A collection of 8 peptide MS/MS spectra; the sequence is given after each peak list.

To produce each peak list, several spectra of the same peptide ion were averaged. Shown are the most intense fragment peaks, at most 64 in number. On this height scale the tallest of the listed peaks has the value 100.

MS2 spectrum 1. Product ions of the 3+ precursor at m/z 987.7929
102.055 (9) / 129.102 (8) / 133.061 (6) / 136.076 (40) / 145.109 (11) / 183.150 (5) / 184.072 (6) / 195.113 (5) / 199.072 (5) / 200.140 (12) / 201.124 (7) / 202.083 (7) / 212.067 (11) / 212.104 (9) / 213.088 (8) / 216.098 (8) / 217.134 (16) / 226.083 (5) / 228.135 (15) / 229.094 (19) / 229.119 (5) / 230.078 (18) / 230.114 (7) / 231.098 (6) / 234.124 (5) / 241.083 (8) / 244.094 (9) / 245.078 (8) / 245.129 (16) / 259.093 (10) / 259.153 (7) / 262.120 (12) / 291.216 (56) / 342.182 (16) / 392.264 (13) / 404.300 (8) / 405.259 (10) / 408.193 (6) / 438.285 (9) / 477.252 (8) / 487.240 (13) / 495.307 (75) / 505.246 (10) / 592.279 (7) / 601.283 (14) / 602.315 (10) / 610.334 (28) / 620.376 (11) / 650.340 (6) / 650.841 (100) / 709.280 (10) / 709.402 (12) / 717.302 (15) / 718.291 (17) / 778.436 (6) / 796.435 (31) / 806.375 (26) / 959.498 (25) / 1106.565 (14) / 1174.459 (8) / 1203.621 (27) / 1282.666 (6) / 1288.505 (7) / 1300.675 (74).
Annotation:
y1 +K[iTRAQ4plex]	291.216
y2 +F	438.285
y3 +G	495.307
y4 +D	610.334
y5 +V	709.402
y6 +S	796.435
y7 +Y	959.498
y8 +F	1106.565
y9 +P	1203.621
y9²⁺	602.315
y10 +P	1300.675
y10²⁺	650.841
b1 +[iTRAQ4plex]-N	259.153
b3 +NN	487.240
b4 +N	601.283
y10-H2O	1282.666
PP internal	195.113
NI-CO internal	200.140
ND-CO internal	202.083
PF-CO internal	217.134
NI internal	228.135
NN internal	229.094
ND internal	230.078
NF-CO internal	234.124
PF internal	245.129
NF internal	262.120
PPF internal	342.182
PFY internal	408.193
PPFY internal	505.246
PPFYS internal	592.279
imm. Y	136.076
whole tag	145.109
Peptide: [iTRAQ4plex]-NNNNDNNNDNFNIPPFYSVDGFK[iTRAQ4plex]
Probability: 99%
Theoretical neutral mass: 2960.3569 Da | Matched intensity: 71% | Backbone bonds with an ion: 13 of 22 | Order not shown by the fragments: D5-I13

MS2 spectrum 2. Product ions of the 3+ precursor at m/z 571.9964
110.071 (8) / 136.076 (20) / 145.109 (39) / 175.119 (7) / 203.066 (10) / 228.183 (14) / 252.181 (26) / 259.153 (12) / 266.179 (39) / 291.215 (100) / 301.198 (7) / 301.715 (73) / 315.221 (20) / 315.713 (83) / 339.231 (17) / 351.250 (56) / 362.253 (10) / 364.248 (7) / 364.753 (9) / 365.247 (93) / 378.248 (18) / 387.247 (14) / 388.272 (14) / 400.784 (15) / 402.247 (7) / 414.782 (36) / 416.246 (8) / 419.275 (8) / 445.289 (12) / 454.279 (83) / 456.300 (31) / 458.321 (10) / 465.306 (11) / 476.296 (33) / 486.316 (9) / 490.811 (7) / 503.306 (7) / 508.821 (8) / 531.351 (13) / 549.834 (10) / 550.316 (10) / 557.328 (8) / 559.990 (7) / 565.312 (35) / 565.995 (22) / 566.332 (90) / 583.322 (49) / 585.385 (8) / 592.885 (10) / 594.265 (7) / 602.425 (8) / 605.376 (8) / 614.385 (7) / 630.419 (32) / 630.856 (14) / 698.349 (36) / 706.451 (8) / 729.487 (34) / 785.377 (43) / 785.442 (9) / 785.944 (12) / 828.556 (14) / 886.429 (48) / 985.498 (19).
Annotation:
y1 +K[iTRAQ4plex]	291.215
y2 +Y	454.279
y3 +E	583.322
y4 +D	698.349
y5 +S	785.377
y6 +T	886.429
y7 +V	985.498
b1 +[iTRAQ4plex]-N	259.153
b2 +K[iTRAQ4plex]	531.351
b2²⁺	266.179
b3 +V	630.419
b3²⁺	315.713
b4 +V	729.487
b4²⁺	365.247
b5 +V	828.556
b5²⁺	414.782
b6²⁺ +T	465.306
b7²⁺ +S	508.821
b8²⁺ +D	566.332
b9²⁺ +E	630.856
y3-H2O	565.312
b6-H2O²⁺	456.300
b8-H2O²⁺	557.328
a3	602.425
precursor-H2O³⁺	565.995
SD internal	203.066
imm. Y	136.076
whole tag	145.109
Peptide: [iTRAQ4plex]-NK[iTRAQ4plex]VVVTSDEYK[iTRAQ4plex]
Probability: 99%
Theoretical neutral mass: 1712.9674 Da | Matched intensity: 67% | Backbone bonds with an ion: 10 of 10 | Order not shown by the fragments: none

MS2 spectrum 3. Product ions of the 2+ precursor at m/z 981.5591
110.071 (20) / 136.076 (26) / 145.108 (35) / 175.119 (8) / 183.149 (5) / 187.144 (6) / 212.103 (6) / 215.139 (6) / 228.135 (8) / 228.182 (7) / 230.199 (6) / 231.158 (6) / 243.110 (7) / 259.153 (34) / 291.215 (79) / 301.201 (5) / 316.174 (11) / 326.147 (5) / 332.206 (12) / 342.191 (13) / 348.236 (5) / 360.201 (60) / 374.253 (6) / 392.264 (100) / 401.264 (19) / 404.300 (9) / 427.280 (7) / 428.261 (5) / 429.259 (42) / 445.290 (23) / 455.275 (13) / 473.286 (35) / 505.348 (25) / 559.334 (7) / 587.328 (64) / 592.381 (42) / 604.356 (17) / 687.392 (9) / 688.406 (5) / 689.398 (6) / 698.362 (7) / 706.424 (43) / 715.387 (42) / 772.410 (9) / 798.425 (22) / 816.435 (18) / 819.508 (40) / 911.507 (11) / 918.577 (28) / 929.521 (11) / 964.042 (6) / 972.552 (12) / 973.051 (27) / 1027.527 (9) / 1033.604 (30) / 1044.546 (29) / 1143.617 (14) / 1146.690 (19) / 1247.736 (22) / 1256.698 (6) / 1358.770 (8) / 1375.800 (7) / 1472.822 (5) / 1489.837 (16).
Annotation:
y1 +K[iTRAQ4plex]	291.215
y2 +T	392.264
y3 +I	505.348
y4 +S	592.381
y5 +N	706.424
y6 +L	819.508
y7 +V	918.577
y8 +D	1033.604
y9 +I	1146.690
y10 +T	1247.736
y11 +Q	1375.800
y11²⁺	688.406
y12 +N	1489.837
b1 +[iTRAQ4plex]-N	259.153
b2 +T	360.201
b3 +I	473.286
b4 +N	587.328
b5 +Q	715.387
b6 +T	816.435
b7 +I	929.521
b8 +D	1044.546
b9 +V	1143.617
b10 +L	1256.698
y2-H2O	374.253
y5-NH3	689.398
y11-NH3	1358.770
y12-NH3	1472.822
b2-H2O	342.191
b3-H2O	455.275
b5-NH3	698.362
b6-H2O	798.425
b7-H2O	911.507
b8-NH3	1027.527
a1	231.158
a2	332.206
a3	445.290
a4	559.334
a5	687.392
precursor-H2O²⁺	972.552
precursor-NH3²⁺	973.051
TI-CO internal	187.144
TI internal	215.139
IN internal	228.135
NQ internal	243.110
whole tag	145.108
Peptide: [iTRAQ4plex]-NTINQTIDVLNSITK[iTRAQ4plex]
Probability: 99%
Theoretical neutral mass: 1961.1037 Da | Matched intensity: 82% | Backbone bonds with an ion: 14 of 14 | Order not shown by the fragments: none

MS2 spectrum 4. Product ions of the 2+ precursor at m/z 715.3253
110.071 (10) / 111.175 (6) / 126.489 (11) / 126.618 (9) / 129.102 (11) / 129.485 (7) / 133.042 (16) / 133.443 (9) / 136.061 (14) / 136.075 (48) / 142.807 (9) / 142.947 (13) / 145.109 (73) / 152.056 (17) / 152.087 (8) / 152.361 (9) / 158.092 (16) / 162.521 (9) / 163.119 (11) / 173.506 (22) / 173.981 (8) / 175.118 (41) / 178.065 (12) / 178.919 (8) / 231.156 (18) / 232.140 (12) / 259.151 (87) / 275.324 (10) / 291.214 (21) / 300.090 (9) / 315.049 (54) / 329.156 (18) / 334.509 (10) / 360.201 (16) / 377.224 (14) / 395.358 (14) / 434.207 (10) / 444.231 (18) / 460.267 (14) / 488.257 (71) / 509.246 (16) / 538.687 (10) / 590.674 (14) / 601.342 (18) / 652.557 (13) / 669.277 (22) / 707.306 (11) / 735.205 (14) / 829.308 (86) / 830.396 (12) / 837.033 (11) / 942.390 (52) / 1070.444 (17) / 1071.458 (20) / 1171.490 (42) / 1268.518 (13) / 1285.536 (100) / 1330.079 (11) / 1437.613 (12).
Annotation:
y1 +R	175.118
y2 +G	232.140
y4 +YN	509.246
y5 +C[Carbamidomethyl]	669.277
y6 +C[Carbamidomethyl]	829.308
y7 +I	942.390
y8 +Q	1070.444
y9 +T	1171.490
b1 +[iTRAQ4plex]-N	259.151
b2 +T	360.201
b3 +Q	488.257
b4 +I	601.342
y1-NH3	158.092
y3-NH3	329.156
a1	231.156
a3	460.267
imm. C(cam)	133.042
imm. Y	136.075
whole tag	145.109
y8 iso1	1071.458
Peptide: [iTRAQ4plex]-NTQIC[Carbamidomethyl]C[Carbamidomethyl]YNGR
Probability: 99%
Theoretical neutral mass: 1428.6360 Da | Matched intensity: 55% | Backbone bonds with an ion: 8 of 9 | Order not shown by the fragments: Y7-N8

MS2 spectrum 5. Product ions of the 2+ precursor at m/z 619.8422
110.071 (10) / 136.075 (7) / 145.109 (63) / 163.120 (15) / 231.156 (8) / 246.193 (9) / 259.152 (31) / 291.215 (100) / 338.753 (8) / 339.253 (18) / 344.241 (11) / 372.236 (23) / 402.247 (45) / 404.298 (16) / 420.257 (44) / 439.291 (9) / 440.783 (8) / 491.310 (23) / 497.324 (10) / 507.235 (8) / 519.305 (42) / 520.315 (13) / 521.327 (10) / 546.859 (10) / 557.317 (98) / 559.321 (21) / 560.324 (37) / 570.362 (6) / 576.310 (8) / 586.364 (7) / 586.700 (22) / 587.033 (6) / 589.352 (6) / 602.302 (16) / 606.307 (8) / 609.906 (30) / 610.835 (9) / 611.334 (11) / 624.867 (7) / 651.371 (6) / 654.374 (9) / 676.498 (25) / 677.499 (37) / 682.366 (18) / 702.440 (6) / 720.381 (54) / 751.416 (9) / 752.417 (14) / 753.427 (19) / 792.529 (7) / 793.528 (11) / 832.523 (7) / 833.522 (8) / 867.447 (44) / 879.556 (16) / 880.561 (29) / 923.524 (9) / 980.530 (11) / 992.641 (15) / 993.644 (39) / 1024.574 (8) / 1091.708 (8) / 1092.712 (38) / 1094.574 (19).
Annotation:
y1 +K[iTRAQ4plex]	291.215
y2 +E	420.257
y3 +H	557.317
y4 +Y	720.381
y5 +F	867.447
y6 +I	980.530
b1 +[iTRAQ4plex]-N	259.152
b2 +I	372.236
b3 +F	519.305
b4 +Y	682.366
y2-H2O	402.247
a1	231.156
a2	344.241
a3	491.310
a4	654.374
precursor-H2O²⁺	610.835
precursor-NH3²⁺	611.334
imm. H	110.071
imm. Y	136.075
whole tag	145.109
b3 iso1	520.315
Peptide: [iTRAQ4plex]-NIFYHEK[iTRAQ4plex]
Probability: 99%
Theoretical neutral mass: 1237.6699 Da | Matched intensity: 52% | Backbone bonds with an ion: 6 of 6 | Order not shown by the fragments: none

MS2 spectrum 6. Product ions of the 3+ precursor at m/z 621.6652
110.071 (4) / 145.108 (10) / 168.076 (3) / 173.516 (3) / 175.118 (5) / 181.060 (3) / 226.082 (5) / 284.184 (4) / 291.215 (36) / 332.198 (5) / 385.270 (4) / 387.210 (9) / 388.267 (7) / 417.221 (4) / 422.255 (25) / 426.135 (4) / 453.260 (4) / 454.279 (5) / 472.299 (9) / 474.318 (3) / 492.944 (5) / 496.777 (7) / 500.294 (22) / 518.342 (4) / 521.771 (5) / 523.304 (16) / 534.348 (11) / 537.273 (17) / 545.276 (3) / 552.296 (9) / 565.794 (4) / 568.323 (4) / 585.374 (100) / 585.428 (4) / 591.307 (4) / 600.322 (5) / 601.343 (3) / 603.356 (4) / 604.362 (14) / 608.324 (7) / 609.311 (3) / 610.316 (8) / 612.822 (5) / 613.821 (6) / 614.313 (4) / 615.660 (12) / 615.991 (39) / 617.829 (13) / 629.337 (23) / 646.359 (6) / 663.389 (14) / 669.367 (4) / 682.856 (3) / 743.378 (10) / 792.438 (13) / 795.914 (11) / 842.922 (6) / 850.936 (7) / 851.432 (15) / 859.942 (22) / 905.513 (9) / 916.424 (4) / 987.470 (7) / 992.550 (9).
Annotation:
y1 +R	175.118
y3 +SK[iTRAQ4plex]	534.348
y4 +E	663.389
y4²⁺	332.198
y5 +E	792.438
y6 +L	905.513
y6²⁺	453.260
y7 +S	992.550
y7²⁺	496.777
y9²⁺ +NQ	617.829
y13²⁺	795.914
b3 +[iTRAQ4plex]-QGG	387.210
b4 +I	500.294
b5 +E	629.337
b6 +N	743.378
y4-NH3	646.359
y8-NH3²⁺	552.296
y9-NH3²⁺	609.311
a4	472.299
a5	601.343
precursor-H2O³⁺	615.660
precursor-NH3³⁺	615.991
whole tag	145.108
Peptide: [iTRAQ4plex]-QGGIENQSLEESK[iTRAQ4plex]R
Probability: 99%
Theoretical neutral mass: 1861.9737 Da | Matched intensity: 39% | Backbone bonds with an ion: 11 of 13 | Order not shown by the fragments: S12-K13

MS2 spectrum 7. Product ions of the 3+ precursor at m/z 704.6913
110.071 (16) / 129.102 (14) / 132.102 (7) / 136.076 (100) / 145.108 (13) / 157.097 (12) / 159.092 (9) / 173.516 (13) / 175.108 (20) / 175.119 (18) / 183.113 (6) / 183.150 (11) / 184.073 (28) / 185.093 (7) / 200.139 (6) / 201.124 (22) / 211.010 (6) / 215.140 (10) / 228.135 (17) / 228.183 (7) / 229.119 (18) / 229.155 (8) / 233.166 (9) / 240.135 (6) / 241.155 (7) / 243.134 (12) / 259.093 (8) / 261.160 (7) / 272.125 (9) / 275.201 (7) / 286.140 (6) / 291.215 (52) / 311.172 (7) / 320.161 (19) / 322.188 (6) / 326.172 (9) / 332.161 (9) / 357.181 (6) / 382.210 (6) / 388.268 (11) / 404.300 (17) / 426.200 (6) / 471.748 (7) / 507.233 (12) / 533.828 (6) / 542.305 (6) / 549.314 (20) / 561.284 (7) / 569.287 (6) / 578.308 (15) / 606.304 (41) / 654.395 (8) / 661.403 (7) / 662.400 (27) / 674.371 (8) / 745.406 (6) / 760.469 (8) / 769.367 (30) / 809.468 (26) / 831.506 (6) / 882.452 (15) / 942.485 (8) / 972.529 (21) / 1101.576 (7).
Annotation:
y1 +R	175.119
y2 +F	322.188
y4 +NI	549.314
y5 +L	662.400
y6 +F	809.468
y7 +Y	972.529
y8 +E	1101.576
b3 +[iTRAQ4plex]-M[Oxidation]TN	507.233
b4 +V	606.304
b5 +Y	769.367
b6 +L	882.452
b4-CH4SO	542.305
a4	578.308
imm. Y	136.076
whole tag	145.108
Peptide: [iTRAQ4plex]-M[Oxidation]TNVYLEEYFLNIFR
Probability: 99%
Theoretical neutral mass: 2111.0519 Da | Matched intensity: 40% | Backbone bonds with an ion: 11 of 14 | Order not shown by the fragments: M1-N3, N12-I13

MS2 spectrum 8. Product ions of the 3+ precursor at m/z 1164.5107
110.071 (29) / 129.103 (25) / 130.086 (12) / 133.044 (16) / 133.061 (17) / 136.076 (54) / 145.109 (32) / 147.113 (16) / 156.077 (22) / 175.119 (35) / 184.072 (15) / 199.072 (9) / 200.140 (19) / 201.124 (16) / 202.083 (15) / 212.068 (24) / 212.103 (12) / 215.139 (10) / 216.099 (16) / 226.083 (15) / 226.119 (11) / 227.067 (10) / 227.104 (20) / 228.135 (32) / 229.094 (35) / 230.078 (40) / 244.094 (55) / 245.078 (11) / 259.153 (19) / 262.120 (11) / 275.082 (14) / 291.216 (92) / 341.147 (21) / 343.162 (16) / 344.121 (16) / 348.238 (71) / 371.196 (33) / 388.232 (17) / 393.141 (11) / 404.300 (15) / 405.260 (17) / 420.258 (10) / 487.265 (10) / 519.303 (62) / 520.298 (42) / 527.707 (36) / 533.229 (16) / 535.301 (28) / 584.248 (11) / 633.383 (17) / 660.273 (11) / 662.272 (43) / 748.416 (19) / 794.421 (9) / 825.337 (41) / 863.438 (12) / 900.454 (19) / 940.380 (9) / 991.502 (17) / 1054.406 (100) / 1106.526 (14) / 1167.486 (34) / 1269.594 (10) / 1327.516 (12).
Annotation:
y1 +K[iTRAQ4plex]	291.216
y2 +G	348.238
y4 +GN	519.303
b1 +[iTRAQ4plex]-N	259.153
b3 +NC[Carbamidomethyl]	533.229
b4 +E	662.272
b5 +Y	825.337
b7 +ND	1054.406
b8 +L	1167.486
b9 +C[Carbamidomethyl]	1327.516
GNG internal	229.094
PEN internal	341.147
NDL internal	343.162
EQI internal	371.196
YND internal	393.141
imm. C(cam)	133.044
imm. Y	136.076
whole tag	145.109
y4 iso1	520.298
Peptide: [iTRAQ4plex]-NNC[Carbamidomethyl]EYNDLC[Carbamidomethyl]TVLNC[Carbamidomethyl]PENSTC[Carbamidomethyl]EQIGNGK[iTRAQ4plex]
Probability: 90%
Theoretical neutral mass: 3490.5101 Da | Matched intensity: 48% | Backbone bonds with an ion: 10 of 26 | Protein's organism: Plasmodium falciparum | Order not shown by the fragments: N2-C3, N6-D7, T10-I23, G24-N25

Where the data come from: Source organism: Plasmodium falciparum. Tandem mass spectra were obtained by HCD.